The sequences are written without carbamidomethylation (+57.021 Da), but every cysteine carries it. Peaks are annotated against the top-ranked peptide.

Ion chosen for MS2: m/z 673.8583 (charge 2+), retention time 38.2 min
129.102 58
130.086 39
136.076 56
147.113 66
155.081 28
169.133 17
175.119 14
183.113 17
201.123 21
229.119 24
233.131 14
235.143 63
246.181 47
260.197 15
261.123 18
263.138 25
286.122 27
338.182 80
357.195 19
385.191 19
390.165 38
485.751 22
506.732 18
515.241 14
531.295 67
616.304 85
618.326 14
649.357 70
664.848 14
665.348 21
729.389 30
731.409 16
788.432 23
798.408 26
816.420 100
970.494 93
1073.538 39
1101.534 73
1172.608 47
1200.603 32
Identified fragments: {"b8": 816.420, "b10": 970.494, "b6": 616.304, "b11": 1101.534, "y5": 531.295, "y1": 147.113, "y1-H2O": 129.102, "y2": 246.181, "a12": 1172.608, "y1-NH3": 130.086, "a11": 1073.538, "b12": 1200.603, "b7": 729.389, "internal PG": 155.081, "internal PGM": 286.122, "b8-H2O": 798.408, "internal DL": 229.119, "a8": 788.432, "b10++": 485.751, "internal VT": 201.123, "prec-NH3++": 665.348, "internal PGMV": 385.191, "internal VT-H2O": 183.113, "y7": 731.409, "y6": 618.326, "prec-H2O++": 664.848}
Peptide: RGSVTDLSPGMVK
Confidence in the match: confident, 99%
Mods: none
Calculated monoisotopic mass: 1345.7024 Da
Matched intensity: 69%
Stretches of unproven order: R1-D6, P9-G10

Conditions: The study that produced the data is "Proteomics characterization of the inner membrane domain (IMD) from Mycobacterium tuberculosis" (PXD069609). Taxonomy: Mycobacterium tuberculosis TBR27. The sample: material: inner membrane domain fraction; medium: Middlebrook 7H9 with OADC. Digestion was done with trypsin. The instrument in this experiment was Q Exactive.